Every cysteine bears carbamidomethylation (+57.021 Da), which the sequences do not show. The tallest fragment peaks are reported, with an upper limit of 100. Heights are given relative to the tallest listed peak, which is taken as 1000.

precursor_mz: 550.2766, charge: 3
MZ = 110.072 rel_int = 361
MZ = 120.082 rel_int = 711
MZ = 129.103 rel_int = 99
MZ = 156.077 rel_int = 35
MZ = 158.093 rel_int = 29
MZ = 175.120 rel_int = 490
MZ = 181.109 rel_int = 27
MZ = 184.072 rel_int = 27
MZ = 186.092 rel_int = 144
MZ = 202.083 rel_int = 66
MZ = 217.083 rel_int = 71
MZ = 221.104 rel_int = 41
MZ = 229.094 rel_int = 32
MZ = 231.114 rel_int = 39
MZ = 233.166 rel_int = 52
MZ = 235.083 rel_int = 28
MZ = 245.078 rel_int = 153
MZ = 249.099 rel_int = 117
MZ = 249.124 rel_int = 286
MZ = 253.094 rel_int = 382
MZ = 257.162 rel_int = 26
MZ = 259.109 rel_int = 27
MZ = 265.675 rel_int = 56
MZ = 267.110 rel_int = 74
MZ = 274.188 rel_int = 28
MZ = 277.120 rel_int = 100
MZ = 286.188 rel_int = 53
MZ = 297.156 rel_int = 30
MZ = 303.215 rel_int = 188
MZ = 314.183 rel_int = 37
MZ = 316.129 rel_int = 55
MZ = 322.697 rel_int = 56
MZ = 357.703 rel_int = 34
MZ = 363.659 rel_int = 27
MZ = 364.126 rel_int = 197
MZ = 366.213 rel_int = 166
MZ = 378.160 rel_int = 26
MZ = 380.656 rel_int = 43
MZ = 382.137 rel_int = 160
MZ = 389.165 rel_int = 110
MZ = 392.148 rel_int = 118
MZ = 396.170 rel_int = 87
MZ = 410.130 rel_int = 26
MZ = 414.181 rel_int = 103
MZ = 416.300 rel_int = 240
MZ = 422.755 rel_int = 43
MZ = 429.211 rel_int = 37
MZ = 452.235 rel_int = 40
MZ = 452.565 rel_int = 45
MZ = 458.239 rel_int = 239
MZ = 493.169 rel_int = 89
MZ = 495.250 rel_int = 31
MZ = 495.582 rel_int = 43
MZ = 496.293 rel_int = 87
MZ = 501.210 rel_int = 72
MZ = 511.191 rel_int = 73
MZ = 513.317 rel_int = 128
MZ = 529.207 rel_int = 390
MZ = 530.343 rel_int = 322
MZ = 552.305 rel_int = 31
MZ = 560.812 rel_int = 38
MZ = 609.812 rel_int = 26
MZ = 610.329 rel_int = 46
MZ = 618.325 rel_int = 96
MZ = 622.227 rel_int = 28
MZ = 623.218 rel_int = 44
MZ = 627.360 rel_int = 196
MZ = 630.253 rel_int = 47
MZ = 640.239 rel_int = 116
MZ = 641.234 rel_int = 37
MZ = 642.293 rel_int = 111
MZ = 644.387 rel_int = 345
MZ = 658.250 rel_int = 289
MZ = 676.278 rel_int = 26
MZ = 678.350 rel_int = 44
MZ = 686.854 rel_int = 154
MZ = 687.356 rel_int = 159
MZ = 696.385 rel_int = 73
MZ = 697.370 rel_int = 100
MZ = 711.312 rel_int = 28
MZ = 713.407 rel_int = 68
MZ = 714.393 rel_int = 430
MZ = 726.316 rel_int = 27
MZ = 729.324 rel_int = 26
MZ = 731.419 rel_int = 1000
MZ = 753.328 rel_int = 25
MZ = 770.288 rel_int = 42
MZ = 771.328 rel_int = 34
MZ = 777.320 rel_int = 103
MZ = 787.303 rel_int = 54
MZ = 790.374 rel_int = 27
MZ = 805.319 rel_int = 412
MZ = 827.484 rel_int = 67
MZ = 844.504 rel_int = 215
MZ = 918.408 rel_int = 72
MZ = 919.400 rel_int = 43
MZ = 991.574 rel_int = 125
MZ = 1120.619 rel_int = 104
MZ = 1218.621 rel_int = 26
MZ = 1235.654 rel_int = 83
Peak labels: 110.072: H immonium, 120.082: F immonium, 158.093: y1-NH3, 175.120: y1, 184.072: int(SN-H2O), 202.083: int(SN), 217.083: int(DE-CO), 229.094: int(NN), 245.078: int(DE), 249.099: int(EH-H2O), 249.124: a2, 253.094: int(HD), 257.162: y4-NH3²⁺, 259.109: b2-H2O, 265.675: y4²⁺, 267.110: int(EH), 277.120: b2, 286.188: y2-NH3, 303.215: y2, 314.183: y5-NH3²⁺, 316.129: int(SNN), 322.697: y5²⁺, 357.703: y6-NH3²⁺, 364.126: int(EHD-H2O), 366.213: y6²⁺, 382.137: int(EHD), 392.148: int(DEF), 396.170: b3-H2O, 414.181: b3, 416.300: y3, 422.755: y7²⁺, 429.211: int(LSNN), 458.239: y11³⁺, 496.293: y8²⁺, 501.210: a4, 511.191: b4-H2O, 513.317: y4-NH3, 529.207: b4, 530.343: y4, 560.812: y9²⁺, 609.812: y10-NH3²⁺, 618.325: y10²⁺, 627.360: y5-NH3, 630.253: a5, 640.239: b5-H2O, 644.387: y5, 658.250: b5, 686.854: y11²⁺, 687.356: y11²⁺ M+1, 713.407: y6-H2O, 714.393: y6-NH3, 731.419: y6, 777.320: a6, 787.303: b6-H2O, 805.319: b6, 827.484: y7-NH3, 844.504: y7, 918.408: b7, 991.574: y8, 1120.619: y9, 1218.621: y10-NH3, 1235.654: y10
Interpretation: FEHDEFLSNNLKR, almost certain
Precursor error: +4.5 ppm
Bonds covered: 11 of 12
Source protein: Transmembrane protein 200A (TMEM200A, Q86VY9)
Location: 472-484
Precursor neutral mass: 1647.808 Da
Residues the ladder does not order: F1-E2

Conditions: The sample analysed here came from Homo sapiens. Fragmentation method: HCD.